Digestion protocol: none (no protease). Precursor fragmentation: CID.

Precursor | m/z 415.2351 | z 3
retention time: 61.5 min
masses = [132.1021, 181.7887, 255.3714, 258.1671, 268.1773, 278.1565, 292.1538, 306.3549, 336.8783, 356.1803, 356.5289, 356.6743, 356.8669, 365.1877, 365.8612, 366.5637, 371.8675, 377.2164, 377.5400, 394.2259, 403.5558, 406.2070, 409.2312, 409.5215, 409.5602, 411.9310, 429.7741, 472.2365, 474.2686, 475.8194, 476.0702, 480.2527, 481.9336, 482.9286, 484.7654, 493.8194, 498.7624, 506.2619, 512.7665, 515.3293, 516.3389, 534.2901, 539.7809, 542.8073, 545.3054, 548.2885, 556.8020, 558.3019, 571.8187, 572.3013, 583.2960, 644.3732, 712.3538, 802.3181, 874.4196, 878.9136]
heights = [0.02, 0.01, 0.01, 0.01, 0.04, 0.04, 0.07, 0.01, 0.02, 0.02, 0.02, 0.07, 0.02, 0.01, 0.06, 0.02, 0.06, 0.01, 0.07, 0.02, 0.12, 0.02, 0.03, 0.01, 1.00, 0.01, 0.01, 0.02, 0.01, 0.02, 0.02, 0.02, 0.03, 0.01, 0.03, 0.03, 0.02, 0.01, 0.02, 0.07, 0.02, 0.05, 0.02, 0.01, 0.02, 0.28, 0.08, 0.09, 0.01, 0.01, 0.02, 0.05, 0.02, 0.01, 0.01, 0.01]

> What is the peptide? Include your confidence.
1) KRWEEVRGAL (prob. 99%)

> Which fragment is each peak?
409.5602 p-17^3, 548.2885 b9-17^2, 558.3019 y9^2, 556.8020 b9^2, 356.6743 b5-17^2, 515.3293 y5, 292.1538 b4-17^2, 644.3732 y6, 268.1773 b2-17, 409.2312 p-18^3, 512.7665 b8-17^2, 480.2527 y8^2, 583.2960 b4-17, 406.2070 b6-17^2, 356.1803 b5-18^2, 132.1021 y1, 258.1671 y5^2, 365.1877 b5^2

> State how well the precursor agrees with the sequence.
The deviation from the calculated m/z of 415.2350 is +0.1 ppm.

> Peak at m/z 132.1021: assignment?
It is y1 at m/z 132.1021: the last residue (L), charge 1+.

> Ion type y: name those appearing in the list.
y1, y5, y6, y8 and y9.

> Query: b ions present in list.
b5 and b9.